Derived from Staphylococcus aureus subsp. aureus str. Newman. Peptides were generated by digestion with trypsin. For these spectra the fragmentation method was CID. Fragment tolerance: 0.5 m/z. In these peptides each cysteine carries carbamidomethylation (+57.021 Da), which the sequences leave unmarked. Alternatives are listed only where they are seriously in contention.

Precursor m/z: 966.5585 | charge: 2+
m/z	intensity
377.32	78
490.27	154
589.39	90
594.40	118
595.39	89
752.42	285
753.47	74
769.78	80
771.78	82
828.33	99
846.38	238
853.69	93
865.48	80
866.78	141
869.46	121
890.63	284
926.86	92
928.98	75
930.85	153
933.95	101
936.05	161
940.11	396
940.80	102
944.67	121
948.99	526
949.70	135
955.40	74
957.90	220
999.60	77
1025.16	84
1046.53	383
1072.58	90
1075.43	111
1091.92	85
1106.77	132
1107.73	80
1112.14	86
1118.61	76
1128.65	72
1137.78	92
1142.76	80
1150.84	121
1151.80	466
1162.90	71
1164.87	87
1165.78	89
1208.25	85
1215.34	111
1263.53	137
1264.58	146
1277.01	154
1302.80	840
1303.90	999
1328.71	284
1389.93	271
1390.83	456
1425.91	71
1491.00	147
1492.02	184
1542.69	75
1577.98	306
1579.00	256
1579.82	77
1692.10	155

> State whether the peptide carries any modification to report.
The answer is no.

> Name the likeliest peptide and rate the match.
{"QIISTSPVQIIYVLTEK": "very strong, 99%"}

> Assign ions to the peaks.
377.32: y3; 490.27: y4; 589.39: y5; 752.42: y6; 753.47: y6 M+1; 846.38: y15^2+; 865.48: y7; 957.90: p-H2O^2+; 1106.77: y9; 1107.73: y9 M+1; 1162.90: b11-H2O; 1302.80: y11; 1389.93: y12; 1425.91: b13-NH3; 1491.00: y13; 1577.98: y14; 1579.00: y14 M+1

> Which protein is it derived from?
HTH hxlR-type domain-containing protein (NWMN_2027, A0A0H3K9R2), residues 68 to 84.

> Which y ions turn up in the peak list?
y3, y4, y5, y6, y7, y9, y11, y12, y13, y14 and y15.

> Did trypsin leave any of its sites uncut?
Zero.

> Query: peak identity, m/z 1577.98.
The m/z 1577.98 peak is y14, meaning the last 14 residues (STSPVQIIYVLTEK), charge 1+.